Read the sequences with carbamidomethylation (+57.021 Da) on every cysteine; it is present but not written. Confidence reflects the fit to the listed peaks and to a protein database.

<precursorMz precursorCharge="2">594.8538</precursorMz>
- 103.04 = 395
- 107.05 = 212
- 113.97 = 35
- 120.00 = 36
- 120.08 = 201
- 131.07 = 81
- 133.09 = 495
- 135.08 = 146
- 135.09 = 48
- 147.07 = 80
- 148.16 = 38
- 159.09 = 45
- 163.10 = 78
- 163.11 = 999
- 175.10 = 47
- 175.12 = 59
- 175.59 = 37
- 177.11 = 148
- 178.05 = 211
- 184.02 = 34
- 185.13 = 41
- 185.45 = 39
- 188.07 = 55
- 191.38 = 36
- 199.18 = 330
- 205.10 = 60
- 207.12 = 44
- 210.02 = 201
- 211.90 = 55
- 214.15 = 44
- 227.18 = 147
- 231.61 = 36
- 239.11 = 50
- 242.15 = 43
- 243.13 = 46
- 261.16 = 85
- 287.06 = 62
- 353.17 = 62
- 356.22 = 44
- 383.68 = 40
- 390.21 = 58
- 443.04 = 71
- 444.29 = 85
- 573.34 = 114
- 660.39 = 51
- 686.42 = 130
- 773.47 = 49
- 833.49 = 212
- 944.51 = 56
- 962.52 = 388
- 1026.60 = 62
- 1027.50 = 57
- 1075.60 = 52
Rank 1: ILEFLELVGR
Estimated confidence: 99%
PTMs: none
Chemical formula: C56H93N13O15
Precursor error: +1.4 ppm
Explained intensity: 29%
Bonds covered: 7 of 9
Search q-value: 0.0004
Precursor neutral mass: 1187.693 Da
Stretches of unproven order: L7-G9
Peak identities: 175.12 -> y1 | 444.29 -> y4 | 573.34 -> y5 | 686.42 -> y6 | 833.49 -> y7 | 962.52 -> y8 | 1075.60 -> y9 | 227.18 -> b2 | 356.22 -> b3 | 944.51 -> y8-H2O | 199.18 -> a2 | 120.08 -> immonium F

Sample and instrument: Protease: trypsin. The instrument was Q Exactive, and the fragmentation method was HCD.